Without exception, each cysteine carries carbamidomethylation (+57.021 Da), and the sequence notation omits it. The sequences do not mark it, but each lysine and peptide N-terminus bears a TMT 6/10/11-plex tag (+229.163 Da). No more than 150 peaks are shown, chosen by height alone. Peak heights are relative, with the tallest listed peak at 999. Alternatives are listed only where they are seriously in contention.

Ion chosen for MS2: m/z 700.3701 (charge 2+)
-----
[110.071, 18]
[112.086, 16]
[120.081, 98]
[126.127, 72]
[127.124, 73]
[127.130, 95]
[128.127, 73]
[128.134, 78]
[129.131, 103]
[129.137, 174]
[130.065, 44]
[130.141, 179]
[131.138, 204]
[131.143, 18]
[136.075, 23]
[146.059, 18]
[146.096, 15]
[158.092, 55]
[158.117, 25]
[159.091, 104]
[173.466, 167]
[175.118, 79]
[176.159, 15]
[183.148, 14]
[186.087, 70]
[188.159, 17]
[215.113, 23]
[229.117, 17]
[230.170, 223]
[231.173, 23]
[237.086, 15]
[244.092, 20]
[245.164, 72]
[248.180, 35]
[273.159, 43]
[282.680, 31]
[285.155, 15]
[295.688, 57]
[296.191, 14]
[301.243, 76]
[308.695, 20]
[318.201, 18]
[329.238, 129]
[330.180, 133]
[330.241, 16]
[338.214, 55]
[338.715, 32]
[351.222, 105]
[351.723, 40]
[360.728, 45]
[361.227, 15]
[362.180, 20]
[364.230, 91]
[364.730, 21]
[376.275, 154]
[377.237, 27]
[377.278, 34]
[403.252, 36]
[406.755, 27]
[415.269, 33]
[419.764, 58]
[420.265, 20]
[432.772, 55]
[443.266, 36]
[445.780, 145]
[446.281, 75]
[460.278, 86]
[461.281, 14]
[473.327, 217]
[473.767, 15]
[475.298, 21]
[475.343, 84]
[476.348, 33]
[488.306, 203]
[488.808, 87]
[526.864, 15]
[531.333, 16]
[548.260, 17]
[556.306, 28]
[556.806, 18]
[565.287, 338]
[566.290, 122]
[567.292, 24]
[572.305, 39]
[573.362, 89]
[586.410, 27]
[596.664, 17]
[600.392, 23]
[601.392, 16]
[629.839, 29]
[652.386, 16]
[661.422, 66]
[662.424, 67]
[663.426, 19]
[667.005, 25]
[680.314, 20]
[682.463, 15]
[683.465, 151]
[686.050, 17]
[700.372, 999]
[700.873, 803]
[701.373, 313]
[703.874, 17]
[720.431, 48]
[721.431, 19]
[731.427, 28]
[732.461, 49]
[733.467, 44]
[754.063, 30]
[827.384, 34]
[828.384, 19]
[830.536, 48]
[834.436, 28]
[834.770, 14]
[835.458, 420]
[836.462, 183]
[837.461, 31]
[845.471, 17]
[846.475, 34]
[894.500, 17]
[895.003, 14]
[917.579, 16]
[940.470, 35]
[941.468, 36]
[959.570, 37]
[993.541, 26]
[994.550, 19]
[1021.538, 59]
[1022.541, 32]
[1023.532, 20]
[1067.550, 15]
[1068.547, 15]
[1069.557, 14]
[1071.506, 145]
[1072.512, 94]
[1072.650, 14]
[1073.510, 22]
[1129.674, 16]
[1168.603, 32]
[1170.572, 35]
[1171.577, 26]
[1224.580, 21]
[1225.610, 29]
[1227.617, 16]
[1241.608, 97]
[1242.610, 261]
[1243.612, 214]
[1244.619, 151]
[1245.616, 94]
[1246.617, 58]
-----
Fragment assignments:
175.118: y1+ +R
565.287: y4+ +WFG
680.314: y5+ +D
827.384: y6+ +F
940.470: y7+ +L
1071.506: y8+ +M
329.238: b1+ +V
460.278: b2+ +M
573.362: b3+ +L
720.431: b4+ +F
835.458: b5+ +D
1021.538: b6+ +W
1168.603: b7+ +F
158.092: y1-NH3+
215.113: y2-NH3+
362.180: y3-NH3+
548.260: y4-NH3+
301.243: a1+
993.541: a6+
700.372: prec++
112.086: imm(R-NH3)
120.081: imm(F)
159.091: imm(W)
230.170: whole tag
126.127: reporter
127.124: reporter
127.130: reporter
128.127: reporter
128.134: reporter
129.131: reporter
129.137: reporter
130.141: reporter
131.138: reporter
131.143: reporter
231.173: whole tag M+1
330.241: b1+ M+1
461.281: b2+ M+1
566.290: y4+ M+1
567.292: y4+ M+2
700.873: prec++ M+1
701.373: prec++ M+2
721.431: b4+ M+1
828.384: y6+ M+1
836.462: b5+ M+1
837.461: b5+ M+2
941.468: y7+ M+1
994.550: a6+ M+1
1022.541: b6+ M+1
1072.512: y8+ M+1
1073.510: y8+ M+2
Best candidate: VMLFDWFGR (very high, 99%)
Modified residues: only the fixed ones
Calculated mass: 1398.7321 Da
Error: -4.6 ppm
Explained intensity: 56%
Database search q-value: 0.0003
From protein: Transcription factor regA-like protein (CTHT_0014310, G0S1P2)
Protein's organism: Chaetomium thermophilum

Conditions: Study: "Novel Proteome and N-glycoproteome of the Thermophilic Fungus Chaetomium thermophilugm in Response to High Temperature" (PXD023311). Species: Thermochaetoides thermophila. Conditions of this sample: strain: CGMCC 3.17990; material: mycelium; medium: CCM medium; time: 3 days growth; temperature: 30, 50 and 55 °C mixed in one TMT set; fraction: 18. The protease here was trypsin. The mass spectrometer used was Q Exactive Plus, with HCD as the fragmentation method.